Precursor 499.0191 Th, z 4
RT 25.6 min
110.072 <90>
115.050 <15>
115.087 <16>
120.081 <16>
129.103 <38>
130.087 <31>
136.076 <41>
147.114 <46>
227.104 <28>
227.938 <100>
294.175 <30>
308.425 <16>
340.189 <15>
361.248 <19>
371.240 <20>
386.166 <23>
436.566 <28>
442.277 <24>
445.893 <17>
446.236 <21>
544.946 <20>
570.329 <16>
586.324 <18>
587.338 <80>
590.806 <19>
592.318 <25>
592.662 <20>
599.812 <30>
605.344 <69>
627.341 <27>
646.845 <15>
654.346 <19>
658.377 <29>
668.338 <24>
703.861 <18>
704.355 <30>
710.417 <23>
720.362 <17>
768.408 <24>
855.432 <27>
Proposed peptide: NSQKIDRLDGAHAPELTK
Chance of being right: 90%
Modifications: none
Calculated monoisotopic mass: 1992.0389 Da
Observed mass: 1992.047 Da
Peak labels: 147.114 y1, 361.248 y3, 587.338 y5, 294.175 y5²⁺, 658.377 y6, 654.346 y12²⁺, 436.566 y12³⁺, 768.408 y14²⁺, 599.812 b11²⁺, 668.338 b12²⁺, 445.893 b12³⁺, 703.861 b13²⁺, 544.946 b15³⁺, 129.103 y1-H2O, 130.087 y1-NH3, 590.806 b11-H2O²⁺, 227.104 internal-PE, 340.189 internal-PEL, 110.072 immonium H

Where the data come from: Species listed for the study: Mus musculus and Heterocephalus glaber. Digestion was done with trypsin. Instrument: Orbitrap Exploris 480, HCD.